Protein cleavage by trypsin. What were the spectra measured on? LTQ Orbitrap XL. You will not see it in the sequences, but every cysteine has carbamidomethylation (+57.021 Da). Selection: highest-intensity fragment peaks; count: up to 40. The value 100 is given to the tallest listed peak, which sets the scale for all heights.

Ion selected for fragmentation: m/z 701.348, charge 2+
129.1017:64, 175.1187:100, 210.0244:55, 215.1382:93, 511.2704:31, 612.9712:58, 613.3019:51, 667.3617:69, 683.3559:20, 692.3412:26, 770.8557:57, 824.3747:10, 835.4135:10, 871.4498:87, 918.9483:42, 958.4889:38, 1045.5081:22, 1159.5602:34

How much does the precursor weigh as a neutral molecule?
First m/z − 1.00728, then × 2: 1400.681 Da.

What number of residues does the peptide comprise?
Length: 13 residues.

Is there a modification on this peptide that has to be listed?
No, nothing to report.

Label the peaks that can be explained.
y1 +R	175.1187
y4 +AQH	511.2704
y6 +GV	667.3617
y8 +GF	871.4498
y9 +S	958.4889
y10 +S	1045.5081
y11 +N	1159.5602
a2	215.1382
parent-H2O++	692.3412

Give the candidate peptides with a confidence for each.
EINSSGFGVAQHR [0.99]

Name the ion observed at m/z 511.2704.
m/z 511.2704: y4, the last 4 residues (AQHR), charge 1+.